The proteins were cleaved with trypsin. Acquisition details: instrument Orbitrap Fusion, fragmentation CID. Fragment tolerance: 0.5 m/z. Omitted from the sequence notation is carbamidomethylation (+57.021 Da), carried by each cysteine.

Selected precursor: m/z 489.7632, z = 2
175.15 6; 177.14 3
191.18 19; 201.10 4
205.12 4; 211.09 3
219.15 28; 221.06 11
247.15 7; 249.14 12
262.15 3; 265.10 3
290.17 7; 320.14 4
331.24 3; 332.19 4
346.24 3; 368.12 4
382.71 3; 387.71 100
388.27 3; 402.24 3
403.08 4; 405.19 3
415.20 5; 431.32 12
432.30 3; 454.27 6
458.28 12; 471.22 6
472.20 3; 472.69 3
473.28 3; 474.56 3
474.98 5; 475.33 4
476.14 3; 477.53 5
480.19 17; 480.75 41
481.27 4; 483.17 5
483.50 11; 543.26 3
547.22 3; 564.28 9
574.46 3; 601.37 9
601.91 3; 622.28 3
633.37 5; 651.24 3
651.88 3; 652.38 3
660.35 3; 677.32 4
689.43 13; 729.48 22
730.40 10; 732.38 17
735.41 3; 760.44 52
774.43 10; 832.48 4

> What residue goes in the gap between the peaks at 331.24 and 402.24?
The interval measures 71.00 and matches alanine (A), residue mass 71.04.

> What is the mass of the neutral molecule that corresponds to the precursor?
977.512 Da, which is the difference m/z − 1.00728 multiplied by 2.

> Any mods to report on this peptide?
None.

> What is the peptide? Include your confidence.
- AFADTAAALK	very strong

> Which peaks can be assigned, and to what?
191.18 = a2+ | 201.10 = b2-H2O+ | 219.15 = b2+ | 262.15 = a3+ | 290.17 = b3+ | 331.24 = y3+ | 402.24 = y4+ | 405.19 = b4+ | 480.75 = precursor-H2O++ | 574.46 = y6+ | 689.43 = y7+ | 760.44 = y8+ | 832.48 = b9+

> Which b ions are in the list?
b2, b3, b4 and b9.